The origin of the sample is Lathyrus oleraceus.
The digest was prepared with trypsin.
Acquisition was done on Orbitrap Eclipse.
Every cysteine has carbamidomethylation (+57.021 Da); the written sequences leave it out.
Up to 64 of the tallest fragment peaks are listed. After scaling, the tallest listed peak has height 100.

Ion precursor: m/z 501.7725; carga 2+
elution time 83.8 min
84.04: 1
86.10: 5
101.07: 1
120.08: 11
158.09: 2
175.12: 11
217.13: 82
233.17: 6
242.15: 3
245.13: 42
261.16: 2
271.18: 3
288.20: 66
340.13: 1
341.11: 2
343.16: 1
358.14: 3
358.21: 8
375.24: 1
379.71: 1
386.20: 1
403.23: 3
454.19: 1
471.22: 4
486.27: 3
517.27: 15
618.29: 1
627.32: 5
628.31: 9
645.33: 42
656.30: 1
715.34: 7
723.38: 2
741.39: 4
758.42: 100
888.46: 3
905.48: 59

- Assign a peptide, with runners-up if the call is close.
  1) PFLQNDLR [99%]

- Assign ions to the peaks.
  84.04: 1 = Imm-Q-NH3
86.10: 5 = Imm-L/I
101.07: 1 = Imm-Q
120.08: 11 = Imm-F
158.09: 2 = y1-NH3+
175.12: 11 = y1+
217.13: 82 = a2+
233.17: 6 = internal FL-CO
242.15: 3 = internal LQ
245.13: 42 = b2+
261.16: 2 = internal FL
271.18: 3 = y2-NH3+
288.20: 66 = y2+
340.13: 1 = none
341.11: 2 = none
343.16: 1 = internal NDL
358.14: 3 = internal QND
358.21: 8 = b3+
375.24: 1 = none
379.71: 1 = y6++
386.20: 1 = y3-NH3+
403.23: 3 = y3+
454.19: 1 = none
471.22: 4 = internal LQND
486.27: 3 = b4+
517.27: 15 = y4+
618.29: 1 = none
627.32: 5 = y5-H2O+
628.31: 9 = y5-NH3+
645.33: 42 = y5+
656.30: 1 = none
715.34: 7 = b6+
723.38: 2 = none
741.39: 4 = y6-NH3+
758.42: 100 = y6+
888.46: 3 = y7-NH3+
905.48: 59 = y7+